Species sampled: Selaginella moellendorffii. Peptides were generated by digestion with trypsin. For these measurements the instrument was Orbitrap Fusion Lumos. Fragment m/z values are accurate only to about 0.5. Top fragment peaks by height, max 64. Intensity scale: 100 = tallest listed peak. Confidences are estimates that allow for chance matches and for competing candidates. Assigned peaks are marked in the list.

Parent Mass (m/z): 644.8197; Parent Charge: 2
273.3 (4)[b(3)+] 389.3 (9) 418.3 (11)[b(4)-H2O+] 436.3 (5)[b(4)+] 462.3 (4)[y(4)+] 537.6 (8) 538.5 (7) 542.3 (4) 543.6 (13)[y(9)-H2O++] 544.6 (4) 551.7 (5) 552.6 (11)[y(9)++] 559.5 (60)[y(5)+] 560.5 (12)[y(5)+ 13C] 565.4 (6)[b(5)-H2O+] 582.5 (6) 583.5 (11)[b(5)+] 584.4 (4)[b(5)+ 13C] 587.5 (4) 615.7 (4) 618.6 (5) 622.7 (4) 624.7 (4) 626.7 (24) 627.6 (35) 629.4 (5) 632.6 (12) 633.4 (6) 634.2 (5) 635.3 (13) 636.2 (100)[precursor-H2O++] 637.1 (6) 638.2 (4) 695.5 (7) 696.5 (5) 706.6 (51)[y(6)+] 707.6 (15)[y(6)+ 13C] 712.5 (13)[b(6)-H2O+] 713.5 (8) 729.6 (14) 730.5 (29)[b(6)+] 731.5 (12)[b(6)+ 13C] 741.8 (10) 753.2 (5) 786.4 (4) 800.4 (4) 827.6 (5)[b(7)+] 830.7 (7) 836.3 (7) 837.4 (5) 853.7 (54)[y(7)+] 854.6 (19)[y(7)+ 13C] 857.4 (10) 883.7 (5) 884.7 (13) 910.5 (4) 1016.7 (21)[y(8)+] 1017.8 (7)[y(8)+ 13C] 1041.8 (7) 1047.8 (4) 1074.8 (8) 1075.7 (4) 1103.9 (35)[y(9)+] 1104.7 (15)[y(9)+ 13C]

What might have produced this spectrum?
GQSYFFPSTVR
How sure: almost certain, 99%

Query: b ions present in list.
b3, b4, b5, b6 and b7.

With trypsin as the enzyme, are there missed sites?
No, none.

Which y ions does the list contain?
y4, y5, y6, y7, y8 and y9.